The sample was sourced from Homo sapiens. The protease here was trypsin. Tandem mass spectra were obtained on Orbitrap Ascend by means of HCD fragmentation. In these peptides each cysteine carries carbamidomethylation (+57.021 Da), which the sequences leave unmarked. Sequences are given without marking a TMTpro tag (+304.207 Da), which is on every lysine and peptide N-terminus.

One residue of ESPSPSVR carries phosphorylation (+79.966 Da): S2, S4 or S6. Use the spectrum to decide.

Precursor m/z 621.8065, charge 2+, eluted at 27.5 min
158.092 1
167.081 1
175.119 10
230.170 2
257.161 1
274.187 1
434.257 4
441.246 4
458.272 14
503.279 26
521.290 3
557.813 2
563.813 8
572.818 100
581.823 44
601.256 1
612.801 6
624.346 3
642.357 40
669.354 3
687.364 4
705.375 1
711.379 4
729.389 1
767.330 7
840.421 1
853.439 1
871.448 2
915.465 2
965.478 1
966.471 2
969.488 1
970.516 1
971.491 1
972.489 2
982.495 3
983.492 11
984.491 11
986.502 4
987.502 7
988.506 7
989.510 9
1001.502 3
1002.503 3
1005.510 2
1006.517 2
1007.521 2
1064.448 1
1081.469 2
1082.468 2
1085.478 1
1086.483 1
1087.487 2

With the modification at S2, the peptide reads ES[+79.9663]PSPSVR. Ion(s) b2 at 601.256 and y6 at 642.357: match for S2, no match for S4. Ion evidence (y4 at 458.272, b2 at 601.256 and y6 at 642.357) fits S2, not S6.

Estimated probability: 99%
Ion assignments:
175.119 y1
274.187 y2
458.272 y4
642.357 y6
434.257 b1
601.256 b2
158.092 y1-NH3
257.161 y2-NH3
441.246 y4-NH3
624.346 y6-H2O
711.379 y7-H3PO4
503.279 b2-H3PO4
687.364 b4-H3PO4
767.330 b4-H2O
871.448 b6-H3PO4
970.516 b7-H3PO4
572.818 parent-H3PO4^2
612.801 parent-H2O^2